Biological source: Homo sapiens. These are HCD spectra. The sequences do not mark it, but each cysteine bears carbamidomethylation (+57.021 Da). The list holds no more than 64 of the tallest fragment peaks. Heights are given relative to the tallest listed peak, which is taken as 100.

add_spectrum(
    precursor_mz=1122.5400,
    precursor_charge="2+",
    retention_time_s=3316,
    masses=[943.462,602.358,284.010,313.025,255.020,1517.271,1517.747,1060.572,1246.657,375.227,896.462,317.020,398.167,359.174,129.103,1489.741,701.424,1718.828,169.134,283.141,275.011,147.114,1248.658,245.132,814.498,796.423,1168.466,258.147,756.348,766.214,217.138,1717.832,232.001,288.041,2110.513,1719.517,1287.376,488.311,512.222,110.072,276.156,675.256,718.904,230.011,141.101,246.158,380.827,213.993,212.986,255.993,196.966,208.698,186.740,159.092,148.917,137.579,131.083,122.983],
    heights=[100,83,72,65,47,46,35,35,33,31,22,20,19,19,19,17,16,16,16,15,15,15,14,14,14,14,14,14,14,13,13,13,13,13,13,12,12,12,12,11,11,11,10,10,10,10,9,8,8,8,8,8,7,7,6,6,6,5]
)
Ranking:
1. LMNPANDGGQWDMLVNIVEK 0.99
Modified residues: none; Calculated mass: 2243.0715 Da; Explained intensity: 45%; Protein match: Bleomycin hydrolase (BLMH, Q13867); Position in protein: 137-156; Species: Homo sapiens; Precursor neutral mass: 2243.065 Da
Interpreted peaks: 129.103 y1-H2O | 147.114 y1 | 159.092 imm. W | 217.138 a2 | 245.132 b2 | 258.147 y2-H2O | 276.156 y2 | 283.141 NPA internal | 359.174 b3 | 375.227 y3 | 398.167 PAND internal | 488.311 y4 | 602.358 y5 | 701.424 y6 | 756.348 b7 | 814.498 y7 | 943.462 y17++ | 1060.572 y9 | 1246.657 y10 | 1717.832 y15 | 1718.828 y15 M+1